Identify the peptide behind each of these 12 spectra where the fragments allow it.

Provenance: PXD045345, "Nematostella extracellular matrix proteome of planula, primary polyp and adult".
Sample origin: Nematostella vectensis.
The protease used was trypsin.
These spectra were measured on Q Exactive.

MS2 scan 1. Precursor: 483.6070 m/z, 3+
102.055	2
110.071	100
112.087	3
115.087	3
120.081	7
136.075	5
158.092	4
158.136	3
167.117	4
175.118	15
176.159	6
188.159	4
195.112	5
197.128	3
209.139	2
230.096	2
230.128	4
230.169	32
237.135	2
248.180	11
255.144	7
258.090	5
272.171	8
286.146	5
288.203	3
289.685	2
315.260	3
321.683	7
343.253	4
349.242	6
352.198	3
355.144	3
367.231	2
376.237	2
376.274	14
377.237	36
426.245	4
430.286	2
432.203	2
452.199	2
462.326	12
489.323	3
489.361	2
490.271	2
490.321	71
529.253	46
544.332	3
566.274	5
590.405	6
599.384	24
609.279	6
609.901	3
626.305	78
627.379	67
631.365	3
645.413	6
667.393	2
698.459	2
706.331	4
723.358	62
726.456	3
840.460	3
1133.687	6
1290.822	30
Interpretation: (+229.16)-FIHVPPPC(+57.02)PR (0.99)
Precursor error: +2.1 ppm
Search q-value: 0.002
From protein: Cytochrome b5 domain-containing protein 1 (NEMVEDRAFT_v1g236523, A7RPP8)
Location: 92-101
Neutral mass: 1447.799 Da
Stretches of unproven order: none
Peak identities:
  110.07 H immonium
  112.09 R-17 immonium
  120.08 F immonium
  158.09 y1-17
  167.12 int(PP-28)
  175.12 y1
  195.11 int(PP)
  197.13 int(VP)
  209.14 int(HV-28)
  230.10 int(PC(+57.02)-28)
  230.17 cleaved tag
  237.14 int(HV)
  255.14 y2-17
  258.09 int(PC(+57.02))
  272.17 y2
  349.24 a1
  355.14 int(PPC(+57.02))
  377.24 b1
  432.20 y3
  462.33 a2
  490.32 b2
  529.25 y4
  599.38 a3
  609.28 y5-17
  626.31 y5
  627.38 b3
  706.33 y6-17
  723.36 y6

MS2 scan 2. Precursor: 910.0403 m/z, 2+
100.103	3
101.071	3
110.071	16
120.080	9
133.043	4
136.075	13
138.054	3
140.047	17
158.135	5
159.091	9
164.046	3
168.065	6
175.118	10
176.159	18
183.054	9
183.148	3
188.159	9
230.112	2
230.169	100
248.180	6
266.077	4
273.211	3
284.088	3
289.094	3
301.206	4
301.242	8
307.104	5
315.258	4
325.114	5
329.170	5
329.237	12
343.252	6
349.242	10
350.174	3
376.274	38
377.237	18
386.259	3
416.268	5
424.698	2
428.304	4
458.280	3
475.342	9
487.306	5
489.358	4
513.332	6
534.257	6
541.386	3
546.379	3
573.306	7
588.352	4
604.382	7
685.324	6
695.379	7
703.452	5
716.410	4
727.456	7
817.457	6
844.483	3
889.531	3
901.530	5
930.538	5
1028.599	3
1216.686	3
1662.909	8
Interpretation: (+229.16)-VSATQTLWVEVK(+229.16) (0.99)
Precursor error: +0.2 ppm
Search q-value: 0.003
From protein: Uncharacterized protein (NEMVEDRAFT_v1g221287, A7T2A4)
Location: 778-789
Neutral mass: 1818.066 Da
Stretches of unproven order: none
Peak identities:
  101.07 Q immonium
  159.09 W immonium
  230.17 cleaved tag
  301.24 a1
  329.24 b1
  376.27 y1
  416.27 b2
  475.34 y2
  487.31 b3
  588.35 b4
  604.38 y3
  703.45 y4
  716.41 b5
  817.46 b6
  889.53 y5
  901.53 p-17^2
  930.54 b7

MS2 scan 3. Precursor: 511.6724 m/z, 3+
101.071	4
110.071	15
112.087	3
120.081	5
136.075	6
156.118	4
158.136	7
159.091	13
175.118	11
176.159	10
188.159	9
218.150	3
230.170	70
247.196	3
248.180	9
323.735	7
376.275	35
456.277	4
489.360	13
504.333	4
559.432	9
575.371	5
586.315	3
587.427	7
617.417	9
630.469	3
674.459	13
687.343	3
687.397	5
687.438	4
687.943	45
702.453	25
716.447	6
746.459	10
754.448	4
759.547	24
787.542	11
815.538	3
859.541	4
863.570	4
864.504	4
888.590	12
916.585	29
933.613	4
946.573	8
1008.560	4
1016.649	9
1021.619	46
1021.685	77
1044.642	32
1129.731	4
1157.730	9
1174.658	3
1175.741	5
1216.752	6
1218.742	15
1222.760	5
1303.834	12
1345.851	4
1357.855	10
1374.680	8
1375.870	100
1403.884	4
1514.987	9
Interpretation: (+229.16)-K(+229.16)SLEQLK(+229.16) (0.65); else (+229.16)-K(+229.16)SLEQIK(+229.16) (0.30)
I/L variants: identical fragment masses.
Neutral mass: 1531.995 Da
Peak identities (top candidate):
  101.07 Q immonium
  230.17 cleaved tag
  376.28 y1
  489.36 y2
  559.43 a1
  587.43 b1
  617.42 y3
  674.46 b2
  746.46 y4
  759.55 a3
  787.54 b3
  859.54 y5
  888.59 a4
  916.59 b4
  946.57 y6
  1016.65 a5
  1044.64 b5
  1129.73 a6
  1157.73 b6

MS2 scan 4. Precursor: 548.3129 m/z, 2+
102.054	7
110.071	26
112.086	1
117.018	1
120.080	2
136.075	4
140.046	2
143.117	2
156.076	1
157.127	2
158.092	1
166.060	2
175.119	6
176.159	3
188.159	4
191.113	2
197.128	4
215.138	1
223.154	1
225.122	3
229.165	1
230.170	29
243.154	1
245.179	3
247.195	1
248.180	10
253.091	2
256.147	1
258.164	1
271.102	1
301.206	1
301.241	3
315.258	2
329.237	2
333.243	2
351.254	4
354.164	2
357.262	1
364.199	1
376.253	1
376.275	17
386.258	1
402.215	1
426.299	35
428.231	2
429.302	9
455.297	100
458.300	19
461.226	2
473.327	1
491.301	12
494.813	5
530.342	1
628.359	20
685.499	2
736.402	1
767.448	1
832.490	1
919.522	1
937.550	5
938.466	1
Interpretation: unidentified
Neutral mass: 1094.611 Da

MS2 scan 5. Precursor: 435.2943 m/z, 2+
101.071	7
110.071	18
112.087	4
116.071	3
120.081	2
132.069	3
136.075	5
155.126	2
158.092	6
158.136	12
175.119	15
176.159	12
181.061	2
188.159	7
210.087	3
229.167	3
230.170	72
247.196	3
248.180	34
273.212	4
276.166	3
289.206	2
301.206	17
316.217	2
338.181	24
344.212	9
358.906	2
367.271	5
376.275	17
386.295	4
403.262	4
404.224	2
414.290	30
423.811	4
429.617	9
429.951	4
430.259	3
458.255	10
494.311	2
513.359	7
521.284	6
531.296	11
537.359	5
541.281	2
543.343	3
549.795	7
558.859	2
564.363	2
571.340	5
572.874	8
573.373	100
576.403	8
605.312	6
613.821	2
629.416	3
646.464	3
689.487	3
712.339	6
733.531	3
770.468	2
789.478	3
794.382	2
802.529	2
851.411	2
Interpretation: unknown
Neutral mass: 868.574 Da

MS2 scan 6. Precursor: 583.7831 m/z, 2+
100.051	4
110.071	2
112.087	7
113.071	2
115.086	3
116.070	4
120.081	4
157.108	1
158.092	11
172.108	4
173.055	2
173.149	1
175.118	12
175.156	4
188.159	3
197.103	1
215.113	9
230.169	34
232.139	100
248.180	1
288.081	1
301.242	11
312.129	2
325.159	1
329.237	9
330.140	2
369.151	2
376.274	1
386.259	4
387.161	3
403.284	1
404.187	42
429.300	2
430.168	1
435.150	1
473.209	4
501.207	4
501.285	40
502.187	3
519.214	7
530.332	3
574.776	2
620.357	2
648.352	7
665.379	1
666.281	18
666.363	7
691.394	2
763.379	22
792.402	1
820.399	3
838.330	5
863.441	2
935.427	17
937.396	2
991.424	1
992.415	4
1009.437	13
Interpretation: unidentified
Neutral mass: 1165.552 Da

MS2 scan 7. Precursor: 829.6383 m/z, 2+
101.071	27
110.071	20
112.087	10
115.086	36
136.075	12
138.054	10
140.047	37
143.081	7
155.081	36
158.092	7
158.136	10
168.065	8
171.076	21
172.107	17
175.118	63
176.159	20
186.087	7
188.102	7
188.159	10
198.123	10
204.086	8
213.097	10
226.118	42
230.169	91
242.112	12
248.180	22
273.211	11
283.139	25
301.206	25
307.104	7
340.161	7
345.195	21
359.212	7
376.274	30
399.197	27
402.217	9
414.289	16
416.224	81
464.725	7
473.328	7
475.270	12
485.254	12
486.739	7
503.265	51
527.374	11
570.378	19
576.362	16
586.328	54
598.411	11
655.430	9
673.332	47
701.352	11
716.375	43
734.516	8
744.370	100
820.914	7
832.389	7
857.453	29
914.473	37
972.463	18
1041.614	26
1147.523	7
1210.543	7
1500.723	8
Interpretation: no confident match
Neutral mass: 1657.262 Da

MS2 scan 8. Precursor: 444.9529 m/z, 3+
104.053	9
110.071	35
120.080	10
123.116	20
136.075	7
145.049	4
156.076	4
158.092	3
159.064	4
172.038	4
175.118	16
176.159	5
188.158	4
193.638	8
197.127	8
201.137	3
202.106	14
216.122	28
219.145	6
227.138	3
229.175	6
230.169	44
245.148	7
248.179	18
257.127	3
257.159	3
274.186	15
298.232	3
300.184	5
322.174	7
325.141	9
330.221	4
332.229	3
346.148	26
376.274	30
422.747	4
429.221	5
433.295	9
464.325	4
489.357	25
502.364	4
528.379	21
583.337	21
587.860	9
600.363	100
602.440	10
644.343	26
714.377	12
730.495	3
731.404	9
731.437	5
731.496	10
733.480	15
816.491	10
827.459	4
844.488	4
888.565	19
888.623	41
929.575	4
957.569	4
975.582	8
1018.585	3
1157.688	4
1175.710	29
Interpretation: (+229.16)-RVDMLLK(+229.16) (0.80)
Neutral mass: 1331.837 Da
Peak identities:
  104.05 M immonium
  193.64 b1^2
  230.17 cleaved tag
  376.27 y1
  422.75 b5^2
  489.36 y2
  583.34 b3-17
  600.36 b3
  602.44 y3
  714.38 b4-17
  731.40 b4
  733.48 y4
  816.49 a5
  827.46 b5-17
  844.49 b5
  929.58 a6
  957.57 b6

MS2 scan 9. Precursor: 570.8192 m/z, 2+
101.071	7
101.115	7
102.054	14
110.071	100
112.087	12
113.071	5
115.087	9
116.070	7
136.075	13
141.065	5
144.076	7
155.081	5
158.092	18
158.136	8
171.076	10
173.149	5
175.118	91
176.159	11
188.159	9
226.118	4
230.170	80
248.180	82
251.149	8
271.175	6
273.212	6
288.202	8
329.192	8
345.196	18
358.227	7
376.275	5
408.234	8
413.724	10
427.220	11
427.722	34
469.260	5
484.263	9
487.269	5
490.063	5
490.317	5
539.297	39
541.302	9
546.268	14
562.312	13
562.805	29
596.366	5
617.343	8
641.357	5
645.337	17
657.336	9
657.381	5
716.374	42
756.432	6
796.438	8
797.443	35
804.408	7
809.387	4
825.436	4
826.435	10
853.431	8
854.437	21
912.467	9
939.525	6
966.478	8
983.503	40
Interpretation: (+229.16)-DSNVAHLR (0.80)
Neutral mass: 1139.624 Da
Peak identities:
  110.07 H immonium
  112.09 R-17 immonium
  158.09 y1-17
  175.12 y1
  230.17 cleaved tag
  271.18 y2-17
  288.20 y2
  345.20 b1
  408.23 y3-17
  427.22 b6^2
  546.27 b3
  617.34 a4
  645.34 b4
  716.37 b5
  796.44 y7
  825.44 a6
  853.43 b6

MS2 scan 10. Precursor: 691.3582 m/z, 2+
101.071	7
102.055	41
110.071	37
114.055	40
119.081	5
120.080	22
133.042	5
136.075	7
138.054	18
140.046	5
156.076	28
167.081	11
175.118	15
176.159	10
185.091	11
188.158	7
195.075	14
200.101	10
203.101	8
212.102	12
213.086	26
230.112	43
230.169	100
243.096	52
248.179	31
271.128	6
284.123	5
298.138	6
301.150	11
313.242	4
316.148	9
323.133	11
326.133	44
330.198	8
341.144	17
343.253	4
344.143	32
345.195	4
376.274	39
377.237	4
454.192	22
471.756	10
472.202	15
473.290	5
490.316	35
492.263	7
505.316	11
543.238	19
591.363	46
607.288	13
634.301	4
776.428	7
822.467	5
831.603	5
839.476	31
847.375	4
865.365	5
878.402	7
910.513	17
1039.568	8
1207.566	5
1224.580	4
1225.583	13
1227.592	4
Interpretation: (+42.01)-AETQAFTTNK(+229.16) (0.95)
Precursor error: -5.0 ppm
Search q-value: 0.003
From protein: Uncharacterized protein (NEMVEDRAFT_v1g243701, A7S973)
Location: 2-11
Neutral mass: 1380.702 Da
Stretches of unproven order: F6-T7
Peak identities:
  101.07 Q immonium
  102.06 E immonium
  114.06 b1
  120.08 F immonium
  185.09 int(TT-18)
  200.10 int(QA)
  203.10 int(TT)
  212.10 int(TQ-18)
  230.11 int(TQ)
  230.17 cleaved tag
  243.10 b2
  301.15 int(TQA)
  316.15 a3
  326.13 b3-18
  344.14 b3
  376.27 y1
  454.19 b4-18
  472.20 b4
  473.29 y2-17
  490.32 y2
  543.24 b5
  591.36 y3
  839.48 y5
  910.51 y6

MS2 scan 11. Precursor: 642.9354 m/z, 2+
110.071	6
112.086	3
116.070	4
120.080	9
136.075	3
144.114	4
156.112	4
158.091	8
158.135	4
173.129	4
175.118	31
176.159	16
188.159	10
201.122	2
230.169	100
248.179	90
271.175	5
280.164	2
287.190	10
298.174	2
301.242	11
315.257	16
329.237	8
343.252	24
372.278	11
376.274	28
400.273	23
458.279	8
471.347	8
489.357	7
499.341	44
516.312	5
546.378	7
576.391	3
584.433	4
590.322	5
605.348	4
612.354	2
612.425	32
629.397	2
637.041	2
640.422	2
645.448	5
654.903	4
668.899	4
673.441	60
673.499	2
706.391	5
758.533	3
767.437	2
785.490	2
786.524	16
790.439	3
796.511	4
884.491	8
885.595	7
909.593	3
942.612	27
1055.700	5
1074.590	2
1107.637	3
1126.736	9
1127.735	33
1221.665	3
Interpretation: (+229.16)-GLVLPSLK(+229.16) (0.95)
Precursor error: -1.6 ppm
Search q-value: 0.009
From protein: Small G protein signaling modulator 1-like protein (NEMVEDRAFT_v1g163111, A7RV83)
Location: 363-370
Neutral mass: 1283.856 Da
Stretches of unproven order: none
Peak identities:
  230.17 cleaved tag
  280.16 int(LPS-18)
  287.19 b1
  298.17 int(LPS)
  372.28 a2
  376.27 y1
  400.27 b2
  471.35 a3
  489.36 y2
  499.34 b3
  576.39 y3
  584.43 a4
  612.43 b4
  673.44 y4
  786.52 y5
  796.51 b6
  885.60 y6
  909.59 b7

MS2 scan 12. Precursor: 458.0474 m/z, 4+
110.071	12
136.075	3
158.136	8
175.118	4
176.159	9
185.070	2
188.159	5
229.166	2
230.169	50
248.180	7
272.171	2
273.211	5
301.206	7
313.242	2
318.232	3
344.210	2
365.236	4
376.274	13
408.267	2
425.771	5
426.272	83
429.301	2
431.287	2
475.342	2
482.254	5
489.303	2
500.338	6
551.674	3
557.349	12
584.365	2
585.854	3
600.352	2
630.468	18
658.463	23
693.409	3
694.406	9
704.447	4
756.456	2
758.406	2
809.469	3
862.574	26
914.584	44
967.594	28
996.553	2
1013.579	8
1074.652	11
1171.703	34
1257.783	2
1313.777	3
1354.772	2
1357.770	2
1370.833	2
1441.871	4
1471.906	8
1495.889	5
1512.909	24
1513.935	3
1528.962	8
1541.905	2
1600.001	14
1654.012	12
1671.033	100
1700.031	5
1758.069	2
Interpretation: (+229.16)-AK(+229.16)PPDK(+229.16)EK(+229.16) (0.95)
Precursor error: +0.6 ppm
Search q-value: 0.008
From protein: AAA+ ATPase domain-containing protein (NEMVEDRAFT_v1g135061, A7SWB3)
Location: 218-225
Neutral mass: 1828.160 Da
Stretches of unproven order: K6-E7
Peak identities:
  230.17 cleaved tag
  273.21 a1
  301.21 b1
  376.27 y1
  489.30 y4^2
  630.47 a2
  658.46 b2
  862.57 y3
  967.59 b5
  1074.65 y5
  1171.70 y6
  1528.96 y7